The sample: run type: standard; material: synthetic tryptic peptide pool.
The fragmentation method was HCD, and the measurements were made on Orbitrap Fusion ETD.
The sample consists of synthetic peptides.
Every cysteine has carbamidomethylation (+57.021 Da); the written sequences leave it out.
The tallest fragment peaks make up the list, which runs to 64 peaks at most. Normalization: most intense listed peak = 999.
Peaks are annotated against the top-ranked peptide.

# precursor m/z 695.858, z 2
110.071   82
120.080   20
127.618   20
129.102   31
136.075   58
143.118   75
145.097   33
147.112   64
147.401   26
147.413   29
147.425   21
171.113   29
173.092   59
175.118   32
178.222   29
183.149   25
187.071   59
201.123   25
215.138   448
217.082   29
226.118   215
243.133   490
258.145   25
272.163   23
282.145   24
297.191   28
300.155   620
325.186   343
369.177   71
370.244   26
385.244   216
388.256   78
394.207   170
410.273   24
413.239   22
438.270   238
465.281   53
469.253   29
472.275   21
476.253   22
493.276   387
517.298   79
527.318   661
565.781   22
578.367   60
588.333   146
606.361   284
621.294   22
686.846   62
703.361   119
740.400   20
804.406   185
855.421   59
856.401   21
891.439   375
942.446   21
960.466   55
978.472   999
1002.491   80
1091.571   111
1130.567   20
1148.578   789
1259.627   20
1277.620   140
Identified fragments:
m/z 129.102: y1-H2O
m/z 143.118: int(GL-CO)
m/z 147.112: y1
m/z 171.113: int(GL)
m/z 187.071: int(EG)
m/z 201.123: int(LS)
m/z 215.138: a2
m/z 217.082: int(TD)
m/z 243.133: b2
m/z 258.145: int(GLS)
m/z 272.163: a3
m/z 282.145: b3-H2O
m/z 300.155: b3
m/z 370.244: y3-H2O
m/z 385.244: a4
m/z 388.256: y3
m/z 413.239: b4
m/z 517.298: y4
m/z 565.781: y11-H2O++
m/z 588.333: y5
m/z 686.846: p-H2O++
m/z 703.361: y6
m/z 804.406: y7
m/z 856.401: b9-H2O
m/z 891.439: y8
m/z 960.466: y9-H2O
m/z 978.472: y9
m/z 1130.567: y11-H2O
m/z 1148.578: y11
m/z 1277.620: y12
Peptide call: IEGLSSTDAEQLK (99%)
Modifications: none
Chemical formula: C58H99N15O24
Theoretical neutral mass: 1389.6987 Da
Cleavages seen: 11 of 12
Measured neutral mass: 1389.701 Da
Termini: one end was not made by the enzyme